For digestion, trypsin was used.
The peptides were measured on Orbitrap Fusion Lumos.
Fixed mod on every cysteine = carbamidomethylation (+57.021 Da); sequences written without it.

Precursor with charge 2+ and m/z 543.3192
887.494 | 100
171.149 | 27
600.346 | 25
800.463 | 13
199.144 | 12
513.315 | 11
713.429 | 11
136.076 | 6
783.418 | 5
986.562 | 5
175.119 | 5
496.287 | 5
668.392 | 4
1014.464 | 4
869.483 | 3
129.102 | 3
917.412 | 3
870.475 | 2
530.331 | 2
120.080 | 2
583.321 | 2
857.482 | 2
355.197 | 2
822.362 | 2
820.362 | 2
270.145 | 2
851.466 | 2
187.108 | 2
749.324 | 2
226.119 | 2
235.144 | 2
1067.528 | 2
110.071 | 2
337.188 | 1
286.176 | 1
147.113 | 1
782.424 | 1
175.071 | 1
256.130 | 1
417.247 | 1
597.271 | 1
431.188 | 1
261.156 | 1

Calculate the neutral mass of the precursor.
1084.624 Da, the result of (m/z minus 1.00728) times 2.

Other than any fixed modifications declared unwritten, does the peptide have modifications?
No, there is none to report.

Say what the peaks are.
171.149 a2; 175.071 int. SS; 175.119 y1; 187.108 int. VS; 199.144 b2; 226.119 int. PQ; 286.176 b3; 355.197 b4-H2O; 496.287 y4-NH3; 513.315 y4; 583.321 y5-NH3; 600.346 y5; 713.429 y6; 800.463 y7; 869.483 y8-H2O; 870.475 y8-NH3; 887.494 y8; 986.562 y9

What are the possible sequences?
VVSSISPQLR (prob. 0.99)

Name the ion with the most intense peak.
The peak at m/z 887.494 is y8: the last 8 residues (SSISPQLR), charge 1+.